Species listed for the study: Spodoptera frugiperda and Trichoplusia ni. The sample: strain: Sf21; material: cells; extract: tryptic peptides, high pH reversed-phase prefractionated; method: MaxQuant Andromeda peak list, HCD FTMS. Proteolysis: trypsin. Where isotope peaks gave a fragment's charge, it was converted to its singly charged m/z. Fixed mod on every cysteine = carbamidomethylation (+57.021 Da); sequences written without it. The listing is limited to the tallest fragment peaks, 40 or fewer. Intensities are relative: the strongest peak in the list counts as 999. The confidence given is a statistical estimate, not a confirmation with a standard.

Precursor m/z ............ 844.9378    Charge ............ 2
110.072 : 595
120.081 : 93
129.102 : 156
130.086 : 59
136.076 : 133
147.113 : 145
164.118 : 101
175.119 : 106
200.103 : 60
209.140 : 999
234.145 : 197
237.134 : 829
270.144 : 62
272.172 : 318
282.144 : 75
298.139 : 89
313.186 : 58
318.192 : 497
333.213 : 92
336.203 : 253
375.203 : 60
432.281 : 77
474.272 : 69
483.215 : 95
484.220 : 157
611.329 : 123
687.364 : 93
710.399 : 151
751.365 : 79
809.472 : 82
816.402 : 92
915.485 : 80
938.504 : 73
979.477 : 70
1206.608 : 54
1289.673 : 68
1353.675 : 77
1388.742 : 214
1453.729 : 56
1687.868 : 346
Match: HVVFGAVVEGM(+15.99)DVVSK (confident, 99%)
Share of listed intensity explained: 73%
Bond coverage: 11 of 15
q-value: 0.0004
Residues whose order the peaks leave open: H1-V2, G5-A6, G10-D12
Peak labels: 147.113 -> y1, 234.145 -> y2, 333.213 -> y3, 432.281 -> y4, 751.365 -> y7, 979.477 -> y9, 1206.608 -> y12, 1353.675 -> y13, 237.134 -> b2, 336.203 -> b3, 611.329 -> b6, 710.399 -> b7, 809.472 -> b8, 938.504 -> b9, 129.102 -> y1-H2O, 130.086 -> y1-NH3, 687.364 -> y7-CH4SO, 1289.673 -> y13-CH4SO, 1388.742 -> y14-CH4SO, 318.192 -> b3-H2O, 209.140 -> a2, 375.203 -> int. VFGA, 110.072 -> imm H, 120.081 -> imm F